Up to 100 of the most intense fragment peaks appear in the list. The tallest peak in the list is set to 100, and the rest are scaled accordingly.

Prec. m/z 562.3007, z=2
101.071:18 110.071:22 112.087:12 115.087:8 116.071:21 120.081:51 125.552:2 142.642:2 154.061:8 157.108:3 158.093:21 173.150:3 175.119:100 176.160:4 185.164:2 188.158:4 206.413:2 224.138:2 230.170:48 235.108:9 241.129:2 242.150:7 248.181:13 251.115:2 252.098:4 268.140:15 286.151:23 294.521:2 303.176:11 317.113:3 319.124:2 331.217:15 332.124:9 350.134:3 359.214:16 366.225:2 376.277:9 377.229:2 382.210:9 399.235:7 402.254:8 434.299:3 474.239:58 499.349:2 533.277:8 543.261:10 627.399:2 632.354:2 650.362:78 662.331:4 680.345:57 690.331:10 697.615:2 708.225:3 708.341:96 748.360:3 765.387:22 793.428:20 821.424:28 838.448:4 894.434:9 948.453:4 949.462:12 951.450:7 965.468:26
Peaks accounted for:
ion	m/z
y1 +R	175.119
y2 +Q	303.176
y5 +SFL	650.362
y6 +D	765.387
b1 +[TMT6plex]-E	359.214
b2 +D	474.239
b4 +SF	708.341
b5 +L	821.424
y1-H2O	157.108
y1-NH3	158.093
y2-NH3	286.151
y3-NH3	399.235
y5-H2O	632.354
y6-NH3	748.360
b3-H2O	543.261
b4-H2O	690.331
a1	331.217
a3	533.277
a4	680.345
a5	793.428
int(SF)	235.108
int(LQ)	242.150
int(DSF-H2O)	332.124
int(DSF)	350.134
Q immonium	101.071
R-NH3 immonium	112.087
F immonium	120.081
cleaved tag	230.170
Candidate: [TMT6plex]-EDSFLQR (90%)
Mods: a TMT 6/10/11-plex tag on the N-terminus
Chemical formula: C46[13C]4H79N12[15N]O16
Calculated mass: 1122.5872 Da
Intensity explained: 76%
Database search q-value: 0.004
Measured neutral mass: 1122.587 Da

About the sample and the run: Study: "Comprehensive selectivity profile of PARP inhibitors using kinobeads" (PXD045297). Organism(s): Homo sapiens. Experimental condition: material: lysate mix of HEK293, K-562, HepG2 cells and placenta; method: kinobeads pull-down, TMT labelled. Digestion of the proteins employed trypsin.